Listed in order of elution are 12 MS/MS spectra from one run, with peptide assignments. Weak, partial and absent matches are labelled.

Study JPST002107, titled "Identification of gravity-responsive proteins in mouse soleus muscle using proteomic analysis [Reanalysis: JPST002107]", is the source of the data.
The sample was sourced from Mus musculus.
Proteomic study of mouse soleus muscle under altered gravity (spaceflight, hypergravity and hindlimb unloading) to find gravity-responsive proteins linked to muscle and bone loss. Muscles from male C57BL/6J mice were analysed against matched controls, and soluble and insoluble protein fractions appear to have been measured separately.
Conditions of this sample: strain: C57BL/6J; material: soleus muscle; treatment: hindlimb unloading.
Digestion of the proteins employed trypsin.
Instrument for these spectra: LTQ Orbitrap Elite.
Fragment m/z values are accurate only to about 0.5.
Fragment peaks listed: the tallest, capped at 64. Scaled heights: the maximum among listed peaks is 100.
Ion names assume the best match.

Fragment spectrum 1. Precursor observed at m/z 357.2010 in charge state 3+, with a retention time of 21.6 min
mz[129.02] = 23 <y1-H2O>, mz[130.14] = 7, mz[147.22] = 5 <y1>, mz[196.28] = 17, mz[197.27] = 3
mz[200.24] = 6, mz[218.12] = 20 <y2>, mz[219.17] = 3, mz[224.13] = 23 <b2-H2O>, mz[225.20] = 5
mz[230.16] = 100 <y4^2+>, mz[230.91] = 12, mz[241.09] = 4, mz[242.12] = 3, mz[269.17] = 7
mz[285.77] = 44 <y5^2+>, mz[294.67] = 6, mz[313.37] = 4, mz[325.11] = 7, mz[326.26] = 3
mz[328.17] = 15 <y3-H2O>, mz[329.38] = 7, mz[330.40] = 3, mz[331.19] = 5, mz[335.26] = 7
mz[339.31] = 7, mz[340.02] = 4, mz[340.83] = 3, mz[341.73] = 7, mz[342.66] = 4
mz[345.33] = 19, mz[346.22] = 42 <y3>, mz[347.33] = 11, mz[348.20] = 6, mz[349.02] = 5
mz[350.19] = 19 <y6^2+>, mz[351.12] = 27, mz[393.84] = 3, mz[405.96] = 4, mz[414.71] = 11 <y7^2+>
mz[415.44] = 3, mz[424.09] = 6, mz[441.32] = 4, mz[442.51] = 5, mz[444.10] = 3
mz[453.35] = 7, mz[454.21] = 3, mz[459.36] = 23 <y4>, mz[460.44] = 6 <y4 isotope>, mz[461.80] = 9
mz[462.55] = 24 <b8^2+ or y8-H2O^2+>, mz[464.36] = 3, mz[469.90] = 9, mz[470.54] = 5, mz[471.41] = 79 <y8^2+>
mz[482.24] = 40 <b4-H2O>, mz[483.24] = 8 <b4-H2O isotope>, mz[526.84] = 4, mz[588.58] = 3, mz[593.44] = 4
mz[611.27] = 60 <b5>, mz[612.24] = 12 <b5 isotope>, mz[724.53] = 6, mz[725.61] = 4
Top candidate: QLEEE(-h2o)IKAK - 40%; or QLEE(-h2o)EIKAK - 35%; or QLE(-h2o)EEIKAK - 15%
Protein match: Myosin-1 (Myh1, Q5SX40)
Observed mass: 1068.581 Da

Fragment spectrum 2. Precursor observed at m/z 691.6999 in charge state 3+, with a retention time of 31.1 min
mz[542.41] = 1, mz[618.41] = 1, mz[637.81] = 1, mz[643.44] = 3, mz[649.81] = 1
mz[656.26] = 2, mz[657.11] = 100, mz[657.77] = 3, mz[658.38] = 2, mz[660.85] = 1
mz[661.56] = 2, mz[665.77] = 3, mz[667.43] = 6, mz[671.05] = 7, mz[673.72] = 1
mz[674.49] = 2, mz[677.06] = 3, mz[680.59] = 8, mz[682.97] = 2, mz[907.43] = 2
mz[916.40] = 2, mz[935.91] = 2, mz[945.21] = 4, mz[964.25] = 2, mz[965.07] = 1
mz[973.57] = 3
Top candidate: KGSSFQTVSALHRE(cam)NLNK - 10%; or (cam)-KGSSFQTVSALHRENLNK - 10%; or K(cam)GSSFQTVSALHRENLNK - 5%; or KGSSFQTVSALH(cam)RENLNK - 5%
Observed mass: 2072.078 Da

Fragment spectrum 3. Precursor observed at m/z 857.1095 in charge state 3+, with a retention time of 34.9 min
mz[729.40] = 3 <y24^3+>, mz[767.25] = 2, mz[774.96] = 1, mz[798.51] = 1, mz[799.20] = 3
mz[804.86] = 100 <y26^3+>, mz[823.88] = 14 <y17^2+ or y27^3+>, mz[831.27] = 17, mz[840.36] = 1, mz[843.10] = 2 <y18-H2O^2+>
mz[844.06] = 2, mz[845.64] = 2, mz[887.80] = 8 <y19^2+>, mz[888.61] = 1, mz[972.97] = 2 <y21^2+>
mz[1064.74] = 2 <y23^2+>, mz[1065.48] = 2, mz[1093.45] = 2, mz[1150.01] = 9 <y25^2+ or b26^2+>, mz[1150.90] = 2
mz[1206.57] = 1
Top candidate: TGP(ox)P(ox)GPSGIAGPP(ox)GPP(ox)GAAGKEGIRGPR - 25%
Observed mass: 2568.307 Da

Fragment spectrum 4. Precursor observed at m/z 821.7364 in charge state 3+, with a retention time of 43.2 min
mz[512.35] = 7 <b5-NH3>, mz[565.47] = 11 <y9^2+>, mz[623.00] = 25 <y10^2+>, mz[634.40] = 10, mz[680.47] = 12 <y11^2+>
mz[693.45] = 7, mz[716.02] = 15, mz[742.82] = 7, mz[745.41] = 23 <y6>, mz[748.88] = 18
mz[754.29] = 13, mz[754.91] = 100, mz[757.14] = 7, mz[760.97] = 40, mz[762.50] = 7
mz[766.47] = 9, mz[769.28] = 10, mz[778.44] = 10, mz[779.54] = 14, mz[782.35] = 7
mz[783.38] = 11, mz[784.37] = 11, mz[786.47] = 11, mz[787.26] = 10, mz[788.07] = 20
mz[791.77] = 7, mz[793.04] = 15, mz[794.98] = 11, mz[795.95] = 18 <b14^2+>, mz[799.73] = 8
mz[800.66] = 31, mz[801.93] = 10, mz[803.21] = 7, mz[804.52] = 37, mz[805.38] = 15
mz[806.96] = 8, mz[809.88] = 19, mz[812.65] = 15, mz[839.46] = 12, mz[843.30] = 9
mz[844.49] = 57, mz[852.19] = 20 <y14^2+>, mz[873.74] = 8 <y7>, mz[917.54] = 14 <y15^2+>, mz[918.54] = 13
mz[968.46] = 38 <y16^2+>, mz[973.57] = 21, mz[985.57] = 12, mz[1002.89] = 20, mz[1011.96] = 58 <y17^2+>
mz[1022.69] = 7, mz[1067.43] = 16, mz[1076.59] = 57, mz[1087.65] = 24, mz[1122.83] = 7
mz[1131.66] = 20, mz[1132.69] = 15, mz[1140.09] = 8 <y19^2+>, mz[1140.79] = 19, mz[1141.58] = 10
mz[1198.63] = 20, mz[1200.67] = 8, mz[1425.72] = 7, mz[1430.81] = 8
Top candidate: LAQESTMDVEN(deam)DKQQLDEKLK - 60%; or LAQESTMDVENDKQ(deam)QLDEKLK - 25%; or LAQESTMDVENDKQQ(deam)LDEKLK - 10%
Protein match: Myosin-1 (Myh1, Q5SX40)
Observed mass: 2462.187 Da

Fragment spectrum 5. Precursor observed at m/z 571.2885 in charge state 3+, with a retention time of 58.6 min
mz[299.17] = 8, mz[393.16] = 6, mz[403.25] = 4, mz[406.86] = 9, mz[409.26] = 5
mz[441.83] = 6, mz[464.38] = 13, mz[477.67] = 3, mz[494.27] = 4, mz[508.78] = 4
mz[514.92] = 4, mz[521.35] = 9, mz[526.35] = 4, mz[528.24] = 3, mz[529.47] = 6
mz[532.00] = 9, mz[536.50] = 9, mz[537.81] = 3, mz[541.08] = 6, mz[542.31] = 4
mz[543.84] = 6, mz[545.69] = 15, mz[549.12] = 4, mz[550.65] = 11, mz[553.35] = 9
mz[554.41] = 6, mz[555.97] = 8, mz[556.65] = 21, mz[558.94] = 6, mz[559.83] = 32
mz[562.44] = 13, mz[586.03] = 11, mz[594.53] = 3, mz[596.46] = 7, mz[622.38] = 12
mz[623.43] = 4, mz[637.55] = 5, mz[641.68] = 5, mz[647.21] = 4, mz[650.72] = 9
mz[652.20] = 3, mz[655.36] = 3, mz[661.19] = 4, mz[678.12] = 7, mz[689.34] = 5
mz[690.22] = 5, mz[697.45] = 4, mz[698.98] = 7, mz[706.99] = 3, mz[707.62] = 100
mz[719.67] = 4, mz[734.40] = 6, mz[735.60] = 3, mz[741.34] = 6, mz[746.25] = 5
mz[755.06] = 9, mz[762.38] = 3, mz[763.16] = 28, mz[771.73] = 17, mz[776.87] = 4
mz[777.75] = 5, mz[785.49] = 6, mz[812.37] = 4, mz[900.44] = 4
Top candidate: unidentified
Observed mass: 1710.844 Da

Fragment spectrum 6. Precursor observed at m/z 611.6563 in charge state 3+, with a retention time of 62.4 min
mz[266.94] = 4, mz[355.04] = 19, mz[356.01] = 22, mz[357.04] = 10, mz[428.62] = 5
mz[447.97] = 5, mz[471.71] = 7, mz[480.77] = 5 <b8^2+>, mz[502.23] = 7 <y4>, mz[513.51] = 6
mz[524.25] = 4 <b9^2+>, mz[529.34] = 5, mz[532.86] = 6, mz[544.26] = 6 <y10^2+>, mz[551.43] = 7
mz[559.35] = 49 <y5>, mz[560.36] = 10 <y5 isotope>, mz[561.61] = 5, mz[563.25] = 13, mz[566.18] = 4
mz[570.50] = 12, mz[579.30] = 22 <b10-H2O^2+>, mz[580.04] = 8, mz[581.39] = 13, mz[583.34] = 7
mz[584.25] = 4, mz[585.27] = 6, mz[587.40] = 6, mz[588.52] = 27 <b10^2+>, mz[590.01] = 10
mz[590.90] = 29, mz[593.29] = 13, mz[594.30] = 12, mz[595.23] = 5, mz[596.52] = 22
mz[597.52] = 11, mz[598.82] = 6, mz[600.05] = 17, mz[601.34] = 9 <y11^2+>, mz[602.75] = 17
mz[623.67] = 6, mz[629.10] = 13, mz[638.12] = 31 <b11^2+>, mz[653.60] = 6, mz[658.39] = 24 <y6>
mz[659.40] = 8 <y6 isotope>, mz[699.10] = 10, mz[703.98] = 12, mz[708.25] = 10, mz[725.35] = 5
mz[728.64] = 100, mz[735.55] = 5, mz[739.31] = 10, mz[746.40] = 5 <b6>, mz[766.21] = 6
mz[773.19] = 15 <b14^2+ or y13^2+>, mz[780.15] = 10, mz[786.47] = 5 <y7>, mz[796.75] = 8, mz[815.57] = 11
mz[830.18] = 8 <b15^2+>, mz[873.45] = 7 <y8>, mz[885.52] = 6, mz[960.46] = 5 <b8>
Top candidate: TGEC(cam)K(cam)ITLSQVGDVLR - 60%; or (cam)-TGEC(cam)KITLSQVGDVLR - 20%; or TGE(cam)C(cam)KITLSQVGDVLR - 10%
Protein match: Myosin light chain 1/3, skeletal muscle isoform (Myl1, P05977)
Observed mass: 1831.947 Da

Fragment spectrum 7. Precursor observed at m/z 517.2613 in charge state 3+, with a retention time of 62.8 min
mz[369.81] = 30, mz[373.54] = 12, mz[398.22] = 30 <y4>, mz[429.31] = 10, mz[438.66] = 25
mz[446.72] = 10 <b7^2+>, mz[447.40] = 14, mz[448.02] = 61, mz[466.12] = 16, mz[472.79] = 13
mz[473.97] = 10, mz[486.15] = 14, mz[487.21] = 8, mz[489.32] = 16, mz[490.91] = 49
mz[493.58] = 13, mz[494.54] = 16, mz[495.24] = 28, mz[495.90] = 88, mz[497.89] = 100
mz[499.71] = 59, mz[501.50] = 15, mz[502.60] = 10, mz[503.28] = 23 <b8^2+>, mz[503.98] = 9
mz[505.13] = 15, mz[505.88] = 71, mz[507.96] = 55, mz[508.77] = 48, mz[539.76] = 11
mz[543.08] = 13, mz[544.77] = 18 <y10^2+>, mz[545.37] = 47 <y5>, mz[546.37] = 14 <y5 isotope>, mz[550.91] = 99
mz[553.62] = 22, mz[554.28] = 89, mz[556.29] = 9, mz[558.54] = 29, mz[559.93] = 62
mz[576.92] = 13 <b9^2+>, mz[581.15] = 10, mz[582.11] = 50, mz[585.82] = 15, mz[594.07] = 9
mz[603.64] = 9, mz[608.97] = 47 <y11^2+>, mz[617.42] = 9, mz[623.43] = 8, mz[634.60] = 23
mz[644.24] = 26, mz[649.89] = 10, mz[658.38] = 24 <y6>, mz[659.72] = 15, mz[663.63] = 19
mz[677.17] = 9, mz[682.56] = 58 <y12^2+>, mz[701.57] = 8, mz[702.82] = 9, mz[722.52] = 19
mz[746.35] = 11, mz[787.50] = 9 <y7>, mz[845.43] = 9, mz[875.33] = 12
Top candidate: WFKN(deam)GEEIFPGPK - 95%
Mods: deamidation on N4
Matched intensity: 17%
Protein match: Myosin-binding protein C, slow-type (Mybpc1, A0A571BEN1)
Observed mass: 1548.762 Da
Order not fixed by the main ion series: N4-E6, P10-K13

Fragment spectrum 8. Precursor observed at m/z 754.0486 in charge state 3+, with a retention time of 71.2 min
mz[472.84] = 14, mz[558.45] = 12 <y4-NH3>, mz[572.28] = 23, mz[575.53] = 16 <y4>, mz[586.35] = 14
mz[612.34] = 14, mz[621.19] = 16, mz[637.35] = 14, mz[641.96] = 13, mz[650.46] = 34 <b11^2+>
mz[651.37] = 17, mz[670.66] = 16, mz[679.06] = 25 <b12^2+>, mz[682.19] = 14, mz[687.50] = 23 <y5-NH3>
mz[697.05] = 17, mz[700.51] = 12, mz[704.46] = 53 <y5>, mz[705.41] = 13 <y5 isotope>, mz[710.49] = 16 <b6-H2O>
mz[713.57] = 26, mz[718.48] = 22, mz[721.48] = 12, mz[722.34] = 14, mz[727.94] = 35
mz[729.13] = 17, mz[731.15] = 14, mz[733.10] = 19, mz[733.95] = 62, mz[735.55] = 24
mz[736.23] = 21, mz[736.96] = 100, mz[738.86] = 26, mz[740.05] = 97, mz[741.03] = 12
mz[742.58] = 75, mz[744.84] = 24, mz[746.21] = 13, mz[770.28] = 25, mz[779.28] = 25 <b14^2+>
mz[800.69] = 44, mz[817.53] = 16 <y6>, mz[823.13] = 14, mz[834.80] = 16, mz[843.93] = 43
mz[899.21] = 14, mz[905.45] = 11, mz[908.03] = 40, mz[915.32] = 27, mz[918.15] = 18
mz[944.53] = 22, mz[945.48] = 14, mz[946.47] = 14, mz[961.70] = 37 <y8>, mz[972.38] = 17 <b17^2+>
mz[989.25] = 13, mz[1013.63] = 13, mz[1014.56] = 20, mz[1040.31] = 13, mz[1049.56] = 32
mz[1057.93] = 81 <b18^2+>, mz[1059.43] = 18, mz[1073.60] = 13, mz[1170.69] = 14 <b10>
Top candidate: TKLEQQVDDLEGSLEQEK(carb)K - 85%
Mods: carbamylation on K18
Matched intensity: 24%
Observed mass: 2259.124 Da
Order not fixed by the main ion series: T1-L10, Q16-E17

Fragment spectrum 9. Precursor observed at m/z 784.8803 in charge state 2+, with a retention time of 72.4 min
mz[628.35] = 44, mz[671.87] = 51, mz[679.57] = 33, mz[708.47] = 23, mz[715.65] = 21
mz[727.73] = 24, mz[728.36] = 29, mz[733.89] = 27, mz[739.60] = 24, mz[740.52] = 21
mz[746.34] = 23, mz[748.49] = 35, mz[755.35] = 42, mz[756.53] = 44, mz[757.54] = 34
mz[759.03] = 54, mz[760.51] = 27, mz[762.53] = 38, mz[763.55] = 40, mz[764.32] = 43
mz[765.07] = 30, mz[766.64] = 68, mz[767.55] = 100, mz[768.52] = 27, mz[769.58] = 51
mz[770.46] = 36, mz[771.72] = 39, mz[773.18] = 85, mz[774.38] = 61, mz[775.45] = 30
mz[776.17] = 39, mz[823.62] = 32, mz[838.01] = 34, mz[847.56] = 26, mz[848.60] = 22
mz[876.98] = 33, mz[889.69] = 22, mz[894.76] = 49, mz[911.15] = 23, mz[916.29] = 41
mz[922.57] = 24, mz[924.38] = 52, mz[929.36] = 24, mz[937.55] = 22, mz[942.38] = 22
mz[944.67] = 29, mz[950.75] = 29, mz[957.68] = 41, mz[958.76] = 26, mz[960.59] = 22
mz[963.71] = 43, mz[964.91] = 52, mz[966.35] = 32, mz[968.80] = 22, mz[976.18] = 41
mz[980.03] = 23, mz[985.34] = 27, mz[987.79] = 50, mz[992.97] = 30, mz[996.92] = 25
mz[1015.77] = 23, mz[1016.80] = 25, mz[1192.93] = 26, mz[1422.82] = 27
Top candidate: no confident match
Observed mass: 1567.746 Da

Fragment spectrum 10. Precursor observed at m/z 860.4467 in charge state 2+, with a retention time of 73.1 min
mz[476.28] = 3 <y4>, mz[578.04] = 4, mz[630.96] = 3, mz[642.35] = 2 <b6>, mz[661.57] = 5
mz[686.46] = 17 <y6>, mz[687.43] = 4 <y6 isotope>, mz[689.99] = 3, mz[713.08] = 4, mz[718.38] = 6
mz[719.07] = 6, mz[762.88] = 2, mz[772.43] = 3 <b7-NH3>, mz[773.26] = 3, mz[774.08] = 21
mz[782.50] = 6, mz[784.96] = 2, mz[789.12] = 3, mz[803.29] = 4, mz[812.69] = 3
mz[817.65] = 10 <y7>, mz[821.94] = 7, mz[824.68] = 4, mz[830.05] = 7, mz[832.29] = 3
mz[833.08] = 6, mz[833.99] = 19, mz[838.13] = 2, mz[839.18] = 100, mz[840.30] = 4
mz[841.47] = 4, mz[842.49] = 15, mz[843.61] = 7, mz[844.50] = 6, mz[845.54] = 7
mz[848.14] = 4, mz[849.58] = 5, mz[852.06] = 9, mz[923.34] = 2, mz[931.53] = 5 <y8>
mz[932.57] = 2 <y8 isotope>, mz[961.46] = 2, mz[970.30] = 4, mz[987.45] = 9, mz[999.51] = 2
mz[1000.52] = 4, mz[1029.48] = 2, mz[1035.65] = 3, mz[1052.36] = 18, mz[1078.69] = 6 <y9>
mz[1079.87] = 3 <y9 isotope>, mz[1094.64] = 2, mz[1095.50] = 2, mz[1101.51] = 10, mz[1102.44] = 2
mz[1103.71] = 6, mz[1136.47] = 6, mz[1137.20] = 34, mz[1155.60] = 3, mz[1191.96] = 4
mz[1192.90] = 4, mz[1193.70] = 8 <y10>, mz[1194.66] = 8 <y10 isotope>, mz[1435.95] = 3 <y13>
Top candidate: (carb)-LQGGKDFNMPLTISR - 90%
Mods: carbamylation on the N-terminus
Matched intensity: 16%
Protein match: LIM domain-binding protein 3 (Ldb3, Q9JKS4)
Observed mass: 1718.879 Da
Order not fixed by the main ion series: L1-Q2, G3-K5, P10-L11, T12-R15

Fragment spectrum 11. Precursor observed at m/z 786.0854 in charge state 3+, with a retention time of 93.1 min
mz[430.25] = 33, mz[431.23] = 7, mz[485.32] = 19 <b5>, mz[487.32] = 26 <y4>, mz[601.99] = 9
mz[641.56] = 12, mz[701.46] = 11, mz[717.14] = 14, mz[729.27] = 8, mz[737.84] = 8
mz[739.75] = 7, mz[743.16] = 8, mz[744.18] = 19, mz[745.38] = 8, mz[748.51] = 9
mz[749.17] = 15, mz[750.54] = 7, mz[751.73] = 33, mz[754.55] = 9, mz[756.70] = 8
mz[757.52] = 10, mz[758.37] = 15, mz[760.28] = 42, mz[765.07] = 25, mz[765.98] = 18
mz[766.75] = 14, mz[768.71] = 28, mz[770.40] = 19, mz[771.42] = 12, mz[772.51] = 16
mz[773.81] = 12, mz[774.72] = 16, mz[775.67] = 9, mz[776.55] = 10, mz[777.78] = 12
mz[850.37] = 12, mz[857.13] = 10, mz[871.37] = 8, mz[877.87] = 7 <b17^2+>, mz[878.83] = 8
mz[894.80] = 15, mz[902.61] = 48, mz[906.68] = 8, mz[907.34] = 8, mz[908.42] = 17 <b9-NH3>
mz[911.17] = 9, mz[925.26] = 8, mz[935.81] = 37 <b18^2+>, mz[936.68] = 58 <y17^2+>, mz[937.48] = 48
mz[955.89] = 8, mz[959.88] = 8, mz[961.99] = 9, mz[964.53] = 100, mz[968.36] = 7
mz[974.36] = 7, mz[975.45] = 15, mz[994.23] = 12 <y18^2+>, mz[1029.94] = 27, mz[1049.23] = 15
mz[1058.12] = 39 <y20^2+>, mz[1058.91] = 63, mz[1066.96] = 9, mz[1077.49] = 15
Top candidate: LKGADPEDVITGAFKVLDPE(cam)GK - 25%; or LKGADPEDVITGAFK(cam)VLDPEGK - 5%
Observed mass: 2355.234 Da

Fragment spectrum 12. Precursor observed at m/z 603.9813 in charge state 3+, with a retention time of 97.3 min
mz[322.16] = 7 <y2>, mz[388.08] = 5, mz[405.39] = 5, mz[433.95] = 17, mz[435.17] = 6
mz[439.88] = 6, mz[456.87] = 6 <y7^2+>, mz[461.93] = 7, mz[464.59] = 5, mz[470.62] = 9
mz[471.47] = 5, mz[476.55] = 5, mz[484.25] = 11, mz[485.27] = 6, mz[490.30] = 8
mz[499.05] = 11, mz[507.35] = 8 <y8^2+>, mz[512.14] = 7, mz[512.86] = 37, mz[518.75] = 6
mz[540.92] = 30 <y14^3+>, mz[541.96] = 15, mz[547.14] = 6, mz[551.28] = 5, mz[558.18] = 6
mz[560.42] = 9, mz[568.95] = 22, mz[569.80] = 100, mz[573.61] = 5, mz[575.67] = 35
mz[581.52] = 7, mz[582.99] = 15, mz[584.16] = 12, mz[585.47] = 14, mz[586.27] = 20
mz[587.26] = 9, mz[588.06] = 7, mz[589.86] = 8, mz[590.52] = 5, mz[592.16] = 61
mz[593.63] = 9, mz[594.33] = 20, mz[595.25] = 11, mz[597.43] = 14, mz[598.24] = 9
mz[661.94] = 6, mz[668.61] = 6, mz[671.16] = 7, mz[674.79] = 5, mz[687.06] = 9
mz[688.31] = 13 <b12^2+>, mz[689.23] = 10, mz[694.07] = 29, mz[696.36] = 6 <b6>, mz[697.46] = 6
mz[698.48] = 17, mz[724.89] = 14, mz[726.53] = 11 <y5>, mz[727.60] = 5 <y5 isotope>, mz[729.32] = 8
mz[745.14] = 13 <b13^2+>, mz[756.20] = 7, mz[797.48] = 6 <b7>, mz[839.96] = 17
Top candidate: (carb)-FVVHGLTTGEQYIFR - 35%
Observed mass: 1808.922 Da